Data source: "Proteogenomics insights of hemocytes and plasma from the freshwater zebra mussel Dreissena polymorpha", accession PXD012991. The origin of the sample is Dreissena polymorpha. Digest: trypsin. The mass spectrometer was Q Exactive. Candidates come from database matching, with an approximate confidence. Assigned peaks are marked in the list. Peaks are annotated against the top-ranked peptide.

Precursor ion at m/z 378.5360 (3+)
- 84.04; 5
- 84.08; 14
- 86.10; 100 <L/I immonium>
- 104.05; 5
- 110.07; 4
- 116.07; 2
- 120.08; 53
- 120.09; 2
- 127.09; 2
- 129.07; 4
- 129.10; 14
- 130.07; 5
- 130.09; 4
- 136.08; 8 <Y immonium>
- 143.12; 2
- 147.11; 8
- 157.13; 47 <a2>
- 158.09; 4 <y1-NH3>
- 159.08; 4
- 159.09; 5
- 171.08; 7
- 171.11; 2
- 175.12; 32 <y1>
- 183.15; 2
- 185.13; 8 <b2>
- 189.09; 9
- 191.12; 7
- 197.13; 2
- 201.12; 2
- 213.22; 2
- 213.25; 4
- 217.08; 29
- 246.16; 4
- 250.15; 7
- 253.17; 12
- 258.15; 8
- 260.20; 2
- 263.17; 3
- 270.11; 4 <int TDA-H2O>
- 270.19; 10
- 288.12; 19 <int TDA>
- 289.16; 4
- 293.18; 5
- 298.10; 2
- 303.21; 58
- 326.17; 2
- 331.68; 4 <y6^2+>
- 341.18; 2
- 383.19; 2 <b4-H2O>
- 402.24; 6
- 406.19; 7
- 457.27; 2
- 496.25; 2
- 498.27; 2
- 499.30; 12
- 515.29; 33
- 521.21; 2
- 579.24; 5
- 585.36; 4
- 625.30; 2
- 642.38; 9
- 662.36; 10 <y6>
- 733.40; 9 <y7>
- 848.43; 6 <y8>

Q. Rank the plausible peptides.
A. ALTDAGAYVPR (prob. 95%)

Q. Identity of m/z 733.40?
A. The ion y7 accounts for m/z 733.40: the last 7 residues (AGAYVPR), charge 1+.

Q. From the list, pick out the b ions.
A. b2.

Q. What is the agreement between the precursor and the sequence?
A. Calculation gives m/z 378.5365, hence an error of -1.3 ppm.